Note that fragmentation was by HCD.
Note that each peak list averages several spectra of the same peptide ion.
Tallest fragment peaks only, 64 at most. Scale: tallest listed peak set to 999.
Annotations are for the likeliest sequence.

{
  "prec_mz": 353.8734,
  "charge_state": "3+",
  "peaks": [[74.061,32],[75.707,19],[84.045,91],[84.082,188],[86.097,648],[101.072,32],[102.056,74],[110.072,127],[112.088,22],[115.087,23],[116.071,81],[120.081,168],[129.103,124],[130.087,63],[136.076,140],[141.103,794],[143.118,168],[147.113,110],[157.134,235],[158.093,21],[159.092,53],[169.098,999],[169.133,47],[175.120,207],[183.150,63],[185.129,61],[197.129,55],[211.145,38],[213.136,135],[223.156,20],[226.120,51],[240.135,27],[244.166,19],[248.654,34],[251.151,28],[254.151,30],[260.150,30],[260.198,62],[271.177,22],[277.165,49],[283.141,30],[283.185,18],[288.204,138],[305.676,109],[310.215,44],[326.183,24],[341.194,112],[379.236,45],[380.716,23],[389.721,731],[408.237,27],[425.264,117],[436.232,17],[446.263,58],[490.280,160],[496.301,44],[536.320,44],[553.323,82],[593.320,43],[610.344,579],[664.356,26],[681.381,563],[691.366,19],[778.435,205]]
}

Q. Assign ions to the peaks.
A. y1 at 175.120 | y2 at 288.204 | y3 at 425.264 | y3++ at 213.136 | y4 at 496.301 | y4++ at 248.654 | y5 at 553.323 | y5++ at 277.165 | y6 at 610.344 | y6++ at 305.676 | y7 at 681.381 | y7++ at 341.194 | y8 at 778.435 | y8++ at 389.721 | y8+++ at 260.150 | y9++ at 446.263 | b2 at 169.098 | b4 at 379.236 | y1-NH3 at 158.093 | y2-NH3 at 271.177 | y3-NH3 at 408.237 | y6-NH3 at 593.320 | y7-NH3 at 664.356 | a2 at 141.103 | internal-AL-CO at 157.134 | internal-LP-CO at 183.150 | internal-AL at 185.129 | internal-LP at 211.145 | internal-HI-CO at 223.156 | internal-PAG at 226.120 | internal-HI at 251.151 | internal-PAGG at 283.141 | imm L/I at 86.097 | imm H at 110.072 | imm R-NH3 at 112.088

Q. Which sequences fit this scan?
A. PALPAGGAHIR
Confidence: very high
Other possibilities: -